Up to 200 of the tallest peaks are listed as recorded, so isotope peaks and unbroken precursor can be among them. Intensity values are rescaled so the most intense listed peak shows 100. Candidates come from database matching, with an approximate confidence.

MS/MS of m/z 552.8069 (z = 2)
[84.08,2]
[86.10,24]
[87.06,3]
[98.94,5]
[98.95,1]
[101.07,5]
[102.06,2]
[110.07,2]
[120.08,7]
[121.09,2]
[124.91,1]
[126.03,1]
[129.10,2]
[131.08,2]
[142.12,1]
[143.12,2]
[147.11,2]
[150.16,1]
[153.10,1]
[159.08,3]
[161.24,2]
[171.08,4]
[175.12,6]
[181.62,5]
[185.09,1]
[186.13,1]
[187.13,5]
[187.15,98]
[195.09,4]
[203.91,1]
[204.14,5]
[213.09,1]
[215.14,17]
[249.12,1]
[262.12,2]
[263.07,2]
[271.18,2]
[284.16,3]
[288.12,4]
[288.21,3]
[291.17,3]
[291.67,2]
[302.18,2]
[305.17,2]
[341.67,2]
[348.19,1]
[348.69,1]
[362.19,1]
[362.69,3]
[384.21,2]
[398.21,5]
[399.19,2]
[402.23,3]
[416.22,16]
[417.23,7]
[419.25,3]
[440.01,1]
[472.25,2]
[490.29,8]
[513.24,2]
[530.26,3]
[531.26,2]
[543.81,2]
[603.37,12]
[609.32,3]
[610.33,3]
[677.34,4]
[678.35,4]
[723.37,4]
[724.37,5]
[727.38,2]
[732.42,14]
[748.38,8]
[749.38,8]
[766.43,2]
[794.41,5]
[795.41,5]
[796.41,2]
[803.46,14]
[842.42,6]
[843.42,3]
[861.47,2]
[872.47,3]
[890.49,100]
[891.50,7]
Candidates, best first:
- TISAELAMLR (prob. 0.99)
Chemical formula: C47H85N13O15S
Calculated mass: 1103.6009 Da
Share of listed intensity explained: 61%
Bonds covered: 8 of 9
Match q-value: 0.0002
Assigned peaks:
y8: 890.49
a2: 187.15
immonium L/I: 86.10
b2: 215.14
y7: 803.46
y6: 732.42
y5: 603.37
y4: 490.29
y8 M+1: 891.50
y1: 175.12
int(SAE): 288.12
y2: 288.21
y3: 419.25
int(SA): 159.08
b3-H2O: 284.16
int(SA-CO): 131.08
immonium E: 102.06
b3: 302.18
y2-NH3: 271.18
precursor-H2O²⁺: 543.81
Probable second peptide in the scan: GHFGPINALAFNPDGK, charge 3, m/z 552.28; its peaks: y1 147.11, b2 195.09, y2 204.14, b4 399.19, y4 416.22, b6 609.32, y6 677.34, b7 723.37, b8 794.41, y8 861.47

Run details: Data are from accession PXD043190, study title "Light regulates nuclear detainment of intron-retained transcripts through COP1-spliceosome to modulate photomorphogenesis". The biological material was derived from Arabidopsis thaliana. Sample conditions: genotype: DCS3 overexpression (HA tag); treatment: immunoprecipitation bait DCS3 (HA tag). Enzyme used for proteolysis: trypsin. MS instrument: Orbitrap Fusion | fragmentation: HCD.